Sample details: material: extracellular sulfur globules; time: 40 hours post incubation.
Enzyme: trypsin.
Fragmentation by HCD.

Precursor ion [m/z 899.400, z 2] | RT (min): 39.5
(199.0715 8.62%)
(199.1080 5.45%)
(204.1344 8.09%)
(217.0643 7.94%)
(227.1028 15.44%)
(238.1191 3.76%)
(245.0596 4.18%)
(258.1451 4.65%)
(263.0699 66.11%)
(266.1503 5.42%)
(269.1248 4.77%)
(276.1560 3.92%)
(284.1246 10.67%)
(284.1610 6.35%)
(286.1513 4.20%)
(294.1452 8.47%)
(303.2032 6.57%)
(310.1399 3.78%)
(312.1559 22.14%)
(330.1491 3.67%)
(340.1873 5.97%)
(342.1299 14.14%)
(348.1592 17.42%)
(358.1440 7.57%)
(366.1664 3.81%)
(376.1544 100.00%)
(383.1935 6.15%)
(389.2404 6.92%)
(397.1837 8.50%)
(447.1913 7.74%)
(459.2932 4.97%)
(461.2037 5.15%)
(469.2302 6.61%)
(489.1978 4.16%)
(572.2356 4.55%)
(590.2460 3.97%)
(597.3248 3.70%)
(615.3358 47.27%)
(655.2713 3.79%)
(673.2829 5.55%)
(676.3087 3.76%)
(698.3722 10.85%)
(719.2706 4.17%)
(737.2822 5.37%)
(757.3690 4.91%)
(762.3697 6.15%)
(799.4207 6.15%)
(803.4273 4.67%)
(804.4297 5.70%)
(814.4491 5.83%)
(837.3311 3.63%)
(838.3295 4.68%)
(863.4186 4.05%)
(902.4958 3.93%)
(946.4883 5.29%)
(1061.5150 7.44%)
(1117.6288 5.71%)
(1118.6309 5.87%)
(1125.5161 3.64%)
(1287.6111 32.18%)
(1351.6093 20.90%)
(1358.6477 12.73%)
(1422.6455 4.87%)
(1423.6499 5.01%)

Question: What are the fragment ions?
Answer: 199.07 b(2)-CH4SO | 199.11 int(PE-CO) | 227.10 int(PE) | 245.06 b(2)-H2O | 258.15 y(2)-H2O | 263.07 b(2) | 276.16 y(2) | 312.16 b(3)-CH4SO | 340.19 int(PEL) | 342.13 int(PED) | 348.16 a(3) | 358.14 b(3)-H2O | 376.15 b(3) | 383.19 b(4)-CH4SO | 389.24 y(3) | 447.19 b(4) | 469.23 int(PELE) | 489.20 int(PEDF) | 590.25 int(PEDFT) | 597.32 y(5)-H2O | 615.34 y(5) | 655.27 b(6)-H2O | 673.28 b(6) | 676.31 y(11)^2+ | 698.37 y(6)-CH4SO | 737.28 int(PEDFTM[Oxidation]) | 762.37 y(6) | 799.42 y(7)-CH4SO | 863.42 y(7) | 946.49 y(8)-CH4SO | 1061.52 y(9)-CH4SO | 1125.52 y(9) | 1287.61 y(11)-CH4SO | 1351.61 y(11) | 1358.65 y(12)-CH4SO | 1422.65 y(12) | 1423.65 y(12) iso1

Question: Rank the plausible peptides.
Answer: M[Oxidation]DIAPEDFTM[Oxidation]PELEK - 0.99
Likely co-fragmented peptide: VAPGNQLTLVTQDGVVGK, charge 2, m/z 898.50; its peaks: 204.13 y(2) | 303.20 y(3) | 459.29 y(5) | 803.43 y(8) | 902.50 y(9)